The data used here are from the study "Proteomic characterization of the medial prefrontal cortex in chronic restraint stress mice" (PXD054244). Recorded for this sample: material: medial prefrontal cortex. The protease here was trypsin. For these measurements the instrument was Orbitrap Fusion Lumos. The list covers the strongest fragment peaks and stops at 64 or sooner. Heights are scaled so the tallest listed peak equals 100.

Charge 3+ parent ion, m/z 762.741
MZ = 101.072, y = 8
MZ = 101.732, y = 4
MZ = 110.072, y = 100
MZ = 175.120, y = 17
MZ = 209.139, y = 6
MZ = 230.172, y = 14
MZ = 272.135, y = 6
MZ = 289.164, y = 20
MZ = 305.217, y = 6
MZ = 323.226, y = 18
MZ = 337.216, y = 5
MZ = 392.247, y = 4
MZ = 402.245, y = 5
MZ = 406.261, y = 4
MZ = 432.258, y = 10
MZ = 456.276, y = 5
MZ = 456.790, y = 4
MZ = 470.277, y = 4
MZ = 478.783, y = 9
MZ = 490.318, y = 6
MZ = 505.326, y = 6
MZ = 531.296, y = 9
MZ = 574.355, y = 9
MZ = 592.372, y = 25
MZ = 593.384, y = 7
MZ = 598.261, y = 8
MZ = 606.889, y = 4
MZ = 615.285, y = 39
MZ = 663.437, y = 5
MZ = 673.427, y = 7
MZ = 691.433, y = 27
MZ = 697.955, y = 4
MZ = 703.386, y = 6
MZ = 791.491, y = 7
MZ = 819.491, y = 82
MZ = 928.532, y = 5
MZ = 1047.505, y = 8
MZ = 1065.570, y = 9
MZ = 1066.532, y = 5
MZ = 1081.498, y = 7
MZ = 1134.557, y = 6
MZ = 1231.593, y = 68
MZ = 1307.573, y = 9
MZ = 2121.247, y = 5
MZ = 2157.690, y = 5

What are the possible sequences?
[TMTpro]-SLSVQHVPSSQEAAEGSIR, 0.99

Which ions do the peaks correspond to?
[(110.072, "imm(H)"), (819.491, "b5"), (1231.593, "y12"), (691.433, "b4"), (592.372, "b3"), (175.120, "y1"), (432.258, "y4"), (574.355, "b3-H2O"), (478.783, "b6^2+"), (1047.505, "y10"), (101.072, "imm(Q)"), (673.427, "b4-H2O"), (505.326, "b2"), (1134.557, "y11"), (703.386, "y7"), (305.217, "tag ion"), (663.437, "a4"), (392.247, "b1")]

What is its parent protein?
Neuronal acetylcholine receptor subunit alpha-4 (Chrna4, O70174), residues 468 to 486.

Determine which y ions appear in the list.
y1, y4, y7, y10, y11 and y12.

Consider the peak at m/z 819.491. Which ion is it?
The signal at m/z 819.491 corresponds to b5, namely the first 5 residues (SLSVQ), charge 1+.

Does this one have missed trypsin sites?
There are none.